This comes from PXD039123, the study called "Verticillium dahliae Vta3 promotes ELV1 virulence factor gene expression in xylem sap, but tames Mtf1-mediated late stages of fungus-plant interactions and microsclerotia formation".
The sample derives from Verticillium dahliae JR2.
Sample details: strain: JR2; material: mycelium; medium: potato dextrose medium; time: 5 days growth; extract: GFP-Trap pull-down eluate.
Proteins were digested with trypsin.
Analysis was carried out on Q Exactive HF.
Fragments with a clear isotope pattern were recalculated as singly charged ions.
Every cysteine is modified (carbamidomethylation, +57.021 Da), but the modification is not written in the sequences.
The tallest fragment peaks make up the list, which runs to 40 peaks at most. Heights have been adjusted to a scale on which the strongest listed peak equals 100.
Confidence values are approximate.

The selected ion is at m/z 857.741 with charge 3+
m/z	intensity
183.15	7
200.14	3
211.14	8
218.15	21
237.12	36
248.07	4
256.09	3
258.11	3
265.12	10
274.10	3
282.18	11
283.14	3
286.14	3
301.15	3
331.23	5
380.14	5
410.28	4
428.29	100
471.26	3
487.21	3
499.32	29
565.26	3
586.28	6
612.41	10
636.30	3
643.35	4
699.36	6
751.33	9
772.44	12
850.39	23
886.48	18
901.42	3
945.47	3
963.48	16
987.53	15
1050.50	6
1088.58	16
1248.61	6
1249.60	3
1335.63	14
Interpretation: TYDGKADVISN(+0.98)ASCTTNCLAPLAK
Confidence in the match: 0.90
Next best: TYDGKADVISNASCTTNCLAPLAK selected as M+1 [0.05]
Deamidation and a 13C precursor both add about 1 Da.
PTMs: deamidation on N11
Calculated monoisotopic mass: 2570.1993 Da
Cleavages seen: 19 of 23
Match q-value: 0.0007
Observed mass: 2570.201 Da
Order not fixed by the main ion series: T1-Y2, G4-K5, N11-A12, A23-K24
Annotation (first sequence): 428.29 = y4, 237.12 = a2, 499.32 = y5, 850.39 = b8, 218.15 = y2, 886.48 = y8, 1088.58 = y10, 963.48 = b9, 987.53 = y9, 1335.63 = y12, 772.44 = y7, 282.18 = int. LAP, 265.12 = b2, 612.41 = y6, 751.33 = b7, 211.14 = int. PL, 183.15 = int. PL-CO, 1248.61 = y11, 1050.50 = b10, 331.23 = y3, 380.14 = b3, 248.07 = int. SC, 410.28 = y4-H2O, 274.10 = int. SN(+0.98)A, 565.26 = b5, 200.14 = y2-H2O, 286.14 = int. ADV, 945.47 = b9-H2O, 256.09 = int. SN(+0.98)A-H2O, 636.30 = b6, 301.15 = int. DGK